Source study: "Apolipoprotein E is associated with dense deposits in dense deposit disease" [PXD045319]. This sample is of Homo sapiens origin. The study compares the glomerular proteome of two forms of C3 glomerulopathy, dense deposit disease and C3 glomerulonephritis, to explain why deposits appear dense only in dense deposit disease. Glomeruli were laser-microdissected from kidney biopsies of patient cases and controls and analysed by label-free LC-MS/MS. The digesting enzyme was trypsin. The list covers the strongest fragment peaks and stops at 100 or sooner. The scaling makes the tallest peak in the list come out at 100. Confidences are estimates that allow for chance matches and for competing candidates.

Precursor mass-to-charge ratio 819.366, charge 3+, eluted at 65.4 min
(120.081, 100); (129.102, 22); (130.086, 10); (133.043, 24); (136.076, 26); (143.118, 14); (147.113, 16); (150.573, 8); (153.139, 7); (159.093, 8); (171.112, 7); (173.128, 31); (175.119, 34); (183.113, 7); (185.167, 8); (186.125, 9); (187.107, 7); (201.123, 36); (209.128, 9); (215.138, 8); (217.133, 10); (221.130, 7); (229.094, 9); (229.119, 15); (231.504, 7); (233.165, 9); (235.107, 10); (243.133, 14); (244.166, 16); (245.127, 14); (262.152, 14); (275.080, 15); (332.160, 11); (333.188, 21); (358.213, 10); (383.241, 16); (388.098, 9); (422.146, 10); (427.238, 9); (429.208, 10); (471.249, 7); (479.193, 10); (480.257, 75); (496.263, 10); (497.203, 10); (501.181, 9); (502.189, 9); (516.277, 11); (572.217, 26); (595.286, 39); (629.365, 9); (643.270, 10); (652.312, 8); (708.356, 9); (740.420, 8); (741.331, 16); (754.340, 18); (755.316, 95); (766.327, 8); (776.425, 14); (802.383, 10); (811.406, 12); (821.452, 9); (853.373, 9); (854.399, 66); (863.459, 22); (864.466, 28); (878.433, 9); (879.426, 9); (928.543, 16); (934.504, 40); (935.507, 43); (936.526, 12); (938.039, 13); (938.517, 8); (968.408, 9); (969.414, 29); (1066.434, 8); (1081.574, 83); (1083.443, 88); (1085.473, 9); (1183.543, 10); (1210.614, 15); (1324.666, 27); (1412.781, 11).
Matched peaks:
- 175.12: y_1
- 262.15: y_2
- 333.19: y_3
- 480.26: y_4
- 754.34: y_6
- 968.41: y_8
- 497.20: b_4
- 741.33: b_6
- 854.40: b_7
- 245.13: y_2-NH3
- 332.16: b_3-H2O
- 479.19: b_4-H2O
- 221.13: a_2
- 358.21: internal PFL
- 422.15: internal FC(+57.02)N
- 120.08: F immonium
- 133.04: C(cam) immonium
Peptide call: FTTM(+15.99)PFLFC(+57.02)NVNDVC(+57.02)NFASR
Reliability: moderate, 75%
Competing matches: FSTM(+15.99)PFLFC(+57.02)NINNVC(+57.02)N(+0.98)FASR [very low, 10%]
Neutral mass: 2455.076 Da